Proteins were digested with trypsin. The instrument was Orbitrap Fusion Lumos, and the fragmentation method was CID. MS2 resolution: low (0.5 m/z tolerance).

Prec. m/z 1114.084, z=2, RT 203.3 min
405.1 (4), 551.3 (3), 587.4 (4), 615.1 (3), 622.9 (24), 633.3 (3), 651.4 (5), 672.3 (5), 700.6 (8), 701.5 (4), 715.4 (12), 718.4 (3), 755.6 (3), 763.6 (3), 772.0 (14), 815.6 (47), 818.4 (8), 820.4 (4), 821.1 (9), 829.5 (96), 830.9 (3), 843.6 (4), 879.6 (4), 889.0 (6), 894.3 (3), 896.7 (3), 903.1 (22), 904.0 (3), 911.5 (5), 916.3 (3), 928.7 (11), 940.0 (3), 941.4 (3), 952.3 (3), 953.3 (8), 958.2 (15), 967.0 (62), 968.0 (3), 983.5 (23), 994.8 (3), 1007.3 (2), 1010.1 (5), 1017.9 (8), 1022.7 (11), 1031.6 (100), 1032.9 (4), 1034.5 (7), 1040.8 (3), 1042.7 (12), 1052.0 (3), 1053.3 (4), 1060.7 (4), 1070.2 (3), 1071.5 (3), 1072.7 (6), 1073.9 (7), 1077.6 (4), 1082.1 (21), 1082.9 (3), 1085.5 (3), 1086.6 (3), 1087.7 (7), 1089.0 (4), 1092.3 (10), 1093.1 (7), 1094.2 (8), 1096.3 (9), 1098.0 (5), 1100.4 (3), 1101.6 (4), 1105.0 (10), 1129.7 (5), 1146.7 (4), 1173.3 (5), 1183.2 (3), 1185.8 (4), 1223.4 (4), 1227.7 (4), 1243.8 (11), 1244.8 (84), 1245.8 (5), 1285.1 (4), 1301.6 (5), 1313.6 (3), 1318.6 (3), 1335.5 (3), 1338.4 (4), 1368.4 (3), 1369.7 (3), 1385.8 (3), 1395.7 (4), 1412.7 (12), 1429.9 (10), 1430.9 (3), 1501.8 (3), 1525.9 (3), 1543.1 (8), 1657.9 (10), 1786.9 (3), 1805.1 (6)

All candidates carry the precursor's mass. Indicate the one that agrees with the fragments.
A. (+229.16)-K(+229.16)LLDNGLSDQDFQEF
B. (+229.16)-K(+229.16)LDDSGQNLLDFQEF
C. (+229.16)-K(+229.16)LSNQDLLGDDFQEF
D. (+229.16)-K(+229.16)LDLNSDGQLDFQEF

Option D. Match counts for b and y ions: 13 for A, 16 for B, 10 for C and 24 for D.

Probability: 0.99
What each peak is: 1031.6 b14 2+, 829.5 b11 2+, 1244.8 b7, 967.0 b13 2+, 815.6 b3, 622.9 b7 2+, 983.5 y8, 903.1 b12 2+, 958.2 b13-H2O 2+, 772.0 b10 2+, 1042.7 b5, 1412.7 y12, 715.4 b9 2+, 928.7 b4, 1022.7 b14-H2O 2+, 1429.9 b9, 1657.9 b11, 1105.0 p-H2O 2+, 1543.1 b10, 700.6 b2, 1805.1 b12, 1129.7 b6, 1245.8 b7 isotope, 587.4 b1, 701.5 b2 isotope, 1227.7 b7-NH3, 1395.7 y12-NH3, 1430.9 b9 isotope, 1525.9 b10-NH3